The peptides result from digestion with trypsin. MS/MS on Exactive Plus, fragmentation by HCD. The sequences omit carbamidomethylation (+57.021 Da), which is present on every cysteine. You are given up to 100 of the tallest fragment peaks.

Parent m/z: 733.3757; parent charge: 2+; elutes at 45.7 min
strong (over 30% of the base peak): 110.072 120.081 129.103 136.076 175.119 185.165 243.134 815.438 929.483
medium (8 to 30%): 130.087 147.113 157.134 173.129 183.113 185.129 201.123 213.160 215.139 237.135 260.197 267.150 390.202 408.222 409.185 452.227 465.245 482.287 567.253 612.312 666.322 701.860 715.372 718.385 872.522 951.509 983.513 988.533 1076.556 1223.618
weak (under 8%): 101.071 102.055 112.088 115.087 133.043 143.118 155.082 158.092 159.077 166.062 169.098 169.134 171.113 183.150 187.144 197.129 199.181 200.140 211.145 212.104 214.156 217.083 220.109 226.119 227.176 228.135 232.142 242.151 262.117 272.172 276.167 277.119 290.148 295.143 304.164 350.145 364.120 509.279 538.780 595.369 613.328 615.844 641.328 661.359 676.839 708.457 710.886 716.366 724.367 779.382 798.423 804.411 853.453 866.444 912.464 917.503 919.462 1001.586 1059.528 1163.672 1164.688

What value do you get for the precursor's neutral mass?
The calculation (m/z − 1.00728) × 2 returns 1464.737 Da.

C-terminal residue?
R = arginine.

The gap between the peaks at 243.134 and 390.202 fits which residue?
Gap of 147.068 observed, consistent with residue mass 147.068 for phenylalanine (F).

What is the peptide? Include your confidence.
IEFFNPGGSVKDR (confidence 99%)

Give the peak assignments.
- 815.438: y8
- 175.119: y1
- 243.134: b2
- 120.081: F immonium
- 929.483: y9
- 215.139: a2
- 390.202: b3
- 1076.556: y10
- 408.222: y8^2
- 718.385: y7
- 1223.618: y11
- 409.185: internal-FFN
- 465.245: y9^2
- 612.312: y11^2
- 158.092: y1-17
- 102.055: E immonium
- 912.464: y9-17
- 290.148: y2
- 724.367: parent-18^2
- 661.359: y6
- 1059.528: y10-17
- 212.104: internal-PGG
- 112.088: R-17 immonium
- 538.780: y10^2
- 676.839: y12^2